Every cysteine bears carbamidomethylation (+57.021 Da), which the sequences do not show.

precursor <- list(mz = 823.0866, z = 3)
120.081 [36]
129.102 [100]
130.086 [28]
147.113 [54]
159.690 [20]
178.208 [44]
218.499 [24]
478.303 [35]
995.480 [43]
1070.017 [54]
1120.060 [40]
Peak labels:
y1-H2O: 129.102
y18 2+: 1070.017
y1: 147.113
b17 2+: 995.480
immonium F: 120.081
y4: 478.303
y1-NH3: 130.086
Call: KTVEENSILGEFNREQDAFIK
Confidence: low
Measured neutral mass: 2466.238 Da

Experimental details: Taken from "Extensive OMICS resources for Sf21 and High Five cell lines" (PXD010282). Species in the dataset: Spodoptera frugiperda and Trichoplusia ni. Recorded for this sample: strain: High Five; material: cells; extract: tryptic peptides, high pH reversed-phase prefractionated; method: MaxQuant Andromeda peak list, HCD FTMS. Digestion enzyme: trypsin. Fragments with a clear isotope pattern were recalculated as singly charged ions.